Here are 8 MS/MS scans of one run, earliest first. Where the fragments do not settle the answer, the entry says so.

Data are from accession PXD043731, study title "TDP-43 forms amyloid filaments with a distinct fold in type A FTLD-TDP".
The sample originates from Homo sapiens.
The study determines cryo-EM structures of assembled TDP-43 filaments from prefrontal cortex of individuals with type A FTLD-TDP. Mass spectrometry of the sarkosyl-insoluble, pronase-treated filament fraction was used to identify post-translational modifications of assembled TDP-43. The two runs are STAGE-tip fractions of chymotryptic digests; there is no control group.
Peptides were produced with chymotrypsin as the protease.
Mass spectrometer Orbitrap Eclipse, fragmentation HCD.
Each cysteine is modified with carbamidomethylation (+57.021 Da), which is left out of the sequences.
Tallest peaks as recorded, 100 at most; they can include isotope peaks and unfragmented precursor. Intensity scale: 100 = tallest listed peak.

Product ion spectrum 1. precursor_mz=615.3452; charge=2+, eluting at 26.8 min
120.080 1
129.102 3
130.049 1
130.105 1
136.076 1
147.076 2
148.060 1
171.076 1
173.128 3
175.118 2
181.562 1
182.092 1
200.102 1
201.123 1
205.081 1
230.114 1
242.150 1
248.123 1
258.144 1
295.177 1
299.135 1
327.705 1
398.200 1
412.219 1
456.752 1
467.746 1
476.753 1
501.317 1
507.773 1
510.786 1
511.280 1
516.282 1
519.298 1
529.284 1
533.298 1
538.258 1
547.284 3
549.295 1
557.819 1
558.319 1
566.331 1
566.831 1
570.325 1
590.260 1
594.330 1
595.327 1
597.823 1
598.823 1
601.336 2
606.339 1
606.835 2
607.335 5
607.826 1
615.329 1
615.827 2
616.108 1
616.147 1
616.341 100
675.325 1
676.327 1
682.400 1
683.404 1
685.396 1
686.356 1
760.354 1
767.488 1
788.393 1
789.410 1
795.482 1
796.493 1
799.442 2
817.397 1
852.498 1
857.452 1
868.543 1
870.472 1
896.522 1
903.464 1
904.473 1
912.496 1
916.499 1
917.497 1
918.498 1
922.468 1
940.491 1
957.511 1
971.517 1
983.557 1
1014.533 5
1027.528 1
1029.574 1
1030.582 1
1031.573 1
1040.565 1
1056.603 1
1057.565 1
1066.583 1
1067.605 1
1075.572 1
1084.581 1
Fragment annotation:
538.258: y4
675.325: y5 +H
788.393: y6 +I
916.499: y7 +K
1029.574: y8 +I
200.102: b2 +QA
182.092: b2-H2O
295.177: b3-H2O
606.339: p-NH3++
120.080: imm(F)
606.835: p-NH3++ isotope
676.327: y5 isotope
917.497: y7 isotope
918.498: y7 2nd isotope
1030.582: y8 isotope
Sequence: QAIKIHRDTF selected as M+1, 0.90
Taxon: Homo sapiens

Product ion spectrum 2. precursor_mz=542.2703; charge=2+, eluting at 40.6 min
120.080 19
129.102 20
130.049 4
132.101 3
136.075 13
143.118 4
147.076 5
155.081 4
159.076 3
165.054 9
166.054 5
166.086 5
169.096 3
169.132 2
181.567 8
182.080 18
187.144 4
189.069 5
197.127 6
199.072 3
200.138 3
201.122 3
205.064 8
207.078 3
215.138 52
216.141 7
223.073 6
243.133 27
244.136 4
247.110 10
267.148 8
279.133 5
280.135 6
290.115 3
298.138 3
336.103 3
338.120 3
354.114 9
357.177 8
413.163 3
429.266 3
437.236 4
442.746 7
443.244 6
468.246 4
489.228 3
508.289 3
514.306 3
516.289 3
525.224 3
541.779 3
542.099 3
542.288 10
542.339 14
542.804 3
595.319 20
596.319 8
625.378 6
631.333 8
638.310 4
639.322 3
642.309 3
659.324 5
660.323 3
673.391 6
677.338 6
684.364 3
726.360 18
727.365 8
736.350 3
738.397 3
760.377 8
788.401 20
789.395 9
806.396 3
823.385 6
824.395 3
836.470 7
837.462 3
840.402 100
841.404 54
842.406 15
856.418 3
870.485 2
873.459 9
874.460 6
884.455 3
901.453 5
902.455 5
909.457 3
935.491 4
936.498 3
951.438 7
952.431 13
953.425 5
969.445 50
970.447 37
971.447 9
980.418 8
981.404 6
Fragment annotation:
182.080: y1 +Y
508.289: y4 +RGI
595.319: y5 +S
726.360: y6 +M
840.402: y7 +N
969.445: y8 +E
243.133: b2 +IE
357.177: b3 +N
901.453: b8
951.438: y8-H2O
215.138: a2
873.459: a8
136.075: imm(Y)
216.141: a2 isotope
244.136: b2 isotope
596.319: y5 isotope
727.365: y6 isotope
841.404: y7 isotope
842.406: y7 2nd isotope
874.460: a8 isotope
902.455: b8 isotope
970.447: y8 isotope
971.447: y8 2nd isotope
Sequence: IENMSRGIY selected as M+1, 0.99
Taxon: Homo sapiens

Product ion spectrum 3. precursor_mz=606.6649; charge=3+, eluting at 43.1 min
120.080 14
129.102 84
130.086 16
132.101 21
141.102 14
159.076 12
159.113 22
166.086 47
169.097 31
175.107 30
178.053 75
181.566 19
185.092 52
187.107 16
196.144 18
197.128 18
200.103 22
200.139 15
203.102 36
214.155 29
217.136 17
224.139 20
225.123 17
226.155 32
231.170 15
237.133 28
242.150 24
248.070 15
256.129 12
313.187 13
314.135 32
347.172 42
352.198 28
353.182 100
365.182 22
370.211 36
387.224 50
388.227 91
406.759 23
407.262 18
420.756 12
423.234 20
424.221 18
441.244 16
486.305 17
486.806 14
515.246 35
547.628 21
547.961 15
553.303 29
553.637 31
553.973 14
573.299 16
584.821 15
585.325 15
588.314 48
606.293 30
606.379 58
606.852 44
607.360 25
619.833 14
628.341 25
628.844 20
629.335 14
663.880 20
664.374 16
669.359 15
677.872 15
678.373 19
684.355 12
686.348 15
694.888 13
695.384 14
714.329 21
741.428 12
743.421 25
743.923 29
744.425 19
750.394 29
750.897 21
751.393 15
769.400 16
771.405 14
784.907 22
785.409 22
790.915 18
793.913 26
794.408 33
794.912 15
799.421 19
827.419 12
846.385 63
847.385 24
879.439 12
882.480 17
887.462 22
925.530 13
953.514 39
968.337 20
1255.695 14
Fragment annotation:
132.101: y1 +L
231.170: y2 +V
486.305: y9++
694.888: y13++
743.421: y14++ +P
203.102: b2 +TT
846.385: b8
750.394: b14++
793.913: b15++ +S
799.421: y15-NH3++
185.092: b2-H2O
314.135: b3-H2O
714.329: b7-NH3
784.907: b15-H2O++
175.107: a2
486.806: y9++ isotope
695.384: y13++ isotope
743.923: y14++ isotope
744.425: y14++ 2nd isotope
750.897: b14++ isotope
751.393: b14++ 2nd isotope
785.409: b15-H2O++ isotope
794.408: b15++ isotope
794.912: b15++ 2nd isotope
847.385: b8 isotope
Sequence: TTEPKSSDVRKAAQSVL selected as M+1, 0.90
Taxon: Homo sapiens

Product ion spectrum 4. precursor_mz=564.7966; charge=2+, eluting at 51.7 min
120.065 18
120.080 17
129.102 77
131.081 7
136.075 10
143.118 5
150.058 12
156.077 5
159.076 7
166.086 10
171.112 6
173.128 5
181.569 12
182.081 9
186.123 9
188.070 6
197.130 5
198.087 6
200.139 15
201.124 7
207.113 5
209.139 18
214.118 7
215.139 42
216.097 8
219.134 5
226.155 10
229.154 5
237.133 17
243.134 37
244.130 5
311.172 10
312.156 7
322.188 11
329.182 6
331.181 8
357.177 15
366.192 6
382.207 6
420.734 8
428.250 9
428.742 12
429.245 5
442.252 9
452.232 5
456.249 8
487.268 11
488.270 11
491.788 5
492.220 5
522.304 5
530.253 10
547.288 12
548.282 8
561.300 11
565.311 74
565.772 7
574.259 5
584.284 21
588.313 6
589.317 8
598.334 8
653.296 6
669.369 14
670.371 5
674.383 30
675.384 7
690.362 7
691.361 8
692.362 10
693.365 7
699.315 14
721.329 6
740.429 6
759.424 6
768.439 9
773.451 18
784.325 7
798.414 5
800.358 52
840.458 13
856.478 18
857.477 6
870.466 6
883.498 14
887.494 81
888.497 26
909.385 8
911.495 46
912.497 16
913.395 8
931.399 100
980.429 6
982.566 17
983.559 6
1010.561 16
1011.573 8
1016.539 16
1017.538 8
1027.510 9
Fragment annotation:
487.268: y4
588.313: y5 +T
159.076: b2 +SA
131.081: a2
589.317: y5 isotope
Sequence: SANPGITPKGW selected as M+1, 0.45

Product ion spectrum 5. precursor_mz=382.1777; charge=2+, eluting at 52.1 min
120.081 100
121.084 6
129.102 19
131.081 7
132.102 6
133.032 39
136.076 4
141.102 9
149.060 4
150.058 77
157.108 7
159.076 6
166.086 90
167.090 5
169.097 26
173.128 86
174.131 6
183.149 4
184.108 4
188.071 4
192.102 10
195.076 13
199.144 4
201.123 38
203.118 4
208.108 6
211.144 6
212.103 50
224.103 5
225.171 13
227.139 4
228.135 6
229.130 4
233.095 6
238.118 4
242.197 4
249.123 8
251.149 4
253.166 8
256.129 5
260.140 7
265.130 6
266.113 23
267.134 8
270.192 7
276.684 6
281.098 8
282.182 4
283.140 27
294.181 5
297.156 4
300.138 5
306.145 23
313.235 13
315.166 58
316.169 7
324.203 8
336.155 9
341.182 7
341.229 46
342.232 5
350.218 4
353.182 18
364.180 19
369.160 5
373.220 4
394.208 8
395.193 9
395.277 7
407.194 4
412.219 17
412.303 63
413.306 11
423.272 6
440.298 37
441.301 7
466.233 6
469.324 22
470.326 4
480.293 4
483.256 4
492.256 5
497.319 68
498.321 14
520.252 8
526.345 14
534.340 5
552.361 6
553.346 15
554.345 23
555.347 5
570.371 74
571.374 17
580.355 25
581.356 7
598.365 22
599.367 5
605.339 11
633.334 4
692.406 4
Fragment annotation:
150.058: y1 +M
281.098: y2 +M
201.123: b2 +SI
315.166: b3 +N
412.219: b4 +P
483.256: b5 +A
297.156: b3-H2O
394.208: b4-H2O
395.193: b4-NH3
466.233: b5-NH3
173.128: a2
283.140: internal NPA
300.138: internal PAM
174.131: a2 isotope
316.169: b3 isotope
Sequence: SINPAMM, 0.95
Taxon: Homo sapiens
Cleavage: one end was not made by the enzyme

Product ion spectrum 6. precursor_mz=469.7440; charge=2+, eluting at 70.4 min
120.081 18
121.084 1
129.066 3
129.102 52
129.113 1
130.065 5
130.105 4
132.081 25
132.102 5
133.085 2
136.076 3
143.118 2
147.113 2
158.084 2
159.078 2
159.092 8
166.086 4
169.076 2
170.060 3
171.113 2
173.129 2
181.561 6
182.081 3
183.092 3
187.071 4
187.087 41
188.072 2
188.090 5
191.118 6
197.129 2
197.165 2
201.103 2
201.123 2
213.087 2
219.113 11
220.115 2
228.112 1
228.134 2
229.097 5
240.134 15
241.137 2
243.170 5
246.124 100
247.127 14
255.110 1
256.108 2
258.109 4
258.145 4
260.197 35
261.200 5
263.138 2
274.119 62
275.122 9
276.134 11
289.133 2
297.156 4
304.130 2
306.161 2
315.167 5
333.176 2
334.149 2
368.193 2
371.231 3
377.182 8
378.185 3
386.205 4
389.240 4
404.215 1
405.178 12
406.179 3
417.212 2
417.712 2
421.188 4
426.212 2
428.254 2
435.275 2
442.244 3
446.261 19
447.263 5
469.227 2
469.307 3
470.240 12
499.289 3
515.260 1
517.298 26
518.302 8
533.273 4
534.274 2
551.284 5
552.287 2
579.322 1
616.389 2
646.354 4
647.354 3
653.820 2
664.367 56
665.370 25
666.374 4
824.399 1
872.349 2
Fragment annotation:
132.102: y1 +L
260.197: y2 +K
389.240: y3 +E
446.261: y4 +G
517.298: y5 +A
664.367: y6 +F
274.119: b2 +SW
421.188: b3 +F
243.170: y2-NH3
371.231: y3-H2O
428.254: y4-H2O
499.289: y5-H2O
646.354: y6-H2O
417.212: y7-NH3++
256.108: b2-H2O
246.124: a2
129.066: internal AG
159.078: internal GE-CO
187.071: internal GE
191.118: internal FA-CO
219.113: internal FA
240.134: internal EK-H2O
258.109: internal AGE
258.145: internal EK
276.134: internal FAG
297.156: internal GEK-H2O
315.167: internal GEK
386.205: internal AGEK
405.178: internal FAGE
120.081: imm(F)
159.092: imm(W)
121.084: imm(F) isotope
220.115: internal FA isotope
241.137: internal EK-H2O isotope
247.127: a2 isotope
261.200: y2 isotope
275.122: b2 isotope
406.179: internal FAGE isotope
417.712: y7-NH3++ isotope
447.263: y4 isotope
518.302: y5 isotope
647.354: y6-H2O isotope
665.370: y6 isotope
666.374: y6 2nd isotope
Sequence: SWFAGEKL selected as M+1, 0.99
Taxon: Homo sapiens

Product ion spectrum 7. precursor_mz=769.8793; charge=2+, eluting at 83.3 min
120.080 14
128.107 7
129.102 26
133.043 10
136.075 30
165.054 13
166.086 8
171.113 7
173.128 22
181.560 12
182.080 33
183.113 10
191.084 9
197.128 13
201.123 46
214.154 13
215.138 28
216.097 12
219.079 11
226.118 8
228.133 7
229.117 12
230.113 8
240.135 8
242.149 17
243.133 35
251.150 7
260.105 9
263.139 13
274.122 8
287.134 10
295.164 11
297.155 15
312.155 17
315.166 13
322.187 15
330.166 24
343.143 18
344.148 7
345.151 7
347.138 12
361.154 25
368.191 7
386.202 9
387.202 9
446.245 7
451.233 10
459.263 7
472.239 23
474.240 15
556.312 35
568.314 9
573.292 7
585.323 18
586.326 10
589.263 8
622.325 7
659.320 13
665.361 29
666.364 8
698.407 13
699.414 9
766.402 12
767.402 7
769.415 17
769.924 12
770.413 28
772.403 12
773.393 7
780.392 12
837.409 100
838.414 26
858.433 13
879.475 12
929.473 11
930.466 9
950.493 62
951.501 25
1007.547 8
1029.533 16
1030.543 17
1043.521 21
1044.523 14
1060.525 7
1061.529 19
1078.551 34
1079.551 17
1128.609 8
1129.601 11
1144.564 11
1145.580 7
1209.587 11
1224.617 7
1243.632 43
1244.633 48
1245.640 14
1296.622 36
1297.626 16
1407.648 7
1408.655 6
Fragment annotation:
322.187: y2 +FR
451.233: y3 +E
665.361: y5 +TI
780.392: y6 +D
837.409: y7 +G
950.493: y8 +I
1078.551: y9 +Q
1209.587: y10 +M
1296.622: y11 +S
243.133: b2 +LE
330.166: b3 +S
589.263: b5 +MQ
1061.529: y9-NH3
1407.648: y12-H2O
312.155: b3-H2O
215.138: a2
347.138: internal SMQ
120.080: imm(F)
666.364: y5 isotope
838.414: y7 isotope
951.501: y8 isotope
1079.551: y9 isotope
1297.626: y11 isotope
1408.655: y12-H2O isotope
Sequence: LESMQIGDTIEFR, 0.99
Taxon: Homo sapiens
Cleavage: one end was not made by the enzyme

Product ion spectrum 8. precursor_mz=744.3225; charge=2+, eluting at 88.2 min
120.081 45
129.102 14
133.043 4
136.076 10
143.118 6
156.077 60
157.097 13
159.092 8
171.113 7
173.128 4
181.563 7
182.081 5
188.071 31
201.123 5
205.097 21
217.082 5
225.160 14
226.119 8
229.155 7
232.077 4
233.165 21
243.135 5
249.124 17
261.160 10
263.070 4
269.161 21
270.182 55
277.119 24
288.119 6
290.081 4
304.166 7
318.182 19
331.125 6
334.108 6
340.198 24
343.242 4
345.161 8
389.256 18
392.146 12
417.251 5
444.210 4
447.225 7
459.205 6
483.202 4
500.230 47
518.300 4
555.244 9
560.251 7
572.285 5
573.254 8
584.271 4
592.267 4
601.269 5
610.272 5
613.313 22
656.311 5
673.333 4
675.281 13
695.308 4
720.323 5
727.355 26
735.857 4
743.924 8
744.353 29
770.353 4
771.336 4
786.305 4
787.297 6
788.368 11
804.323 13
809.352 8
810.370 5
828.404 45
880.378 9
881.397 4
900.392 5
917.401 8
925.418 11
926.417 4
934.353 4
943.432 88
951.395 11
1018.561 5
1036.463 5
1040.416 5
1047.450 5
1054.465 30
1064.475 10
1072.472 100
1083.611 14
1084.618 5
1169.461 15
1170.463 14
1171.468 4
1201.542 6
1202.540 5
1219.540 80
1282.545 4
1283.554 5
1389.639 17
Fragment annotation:
205.097: y1 +W
318.182: y2 +L
447.225: y3 +E
809.352: b7
1040.416: b9 +AC
1169.461: b10 +E
1282.545: b11 +L
120.081: imm(F)
133.043: imm(C(cam))
159.092: imm(W)
1170.463: b10 isotope
1171.468: b10 2nd isotope
1283.554: b11 isotope
Sequence: KMFSEADACELW selected as M+1, 0.90
Taxon: Homo sapiens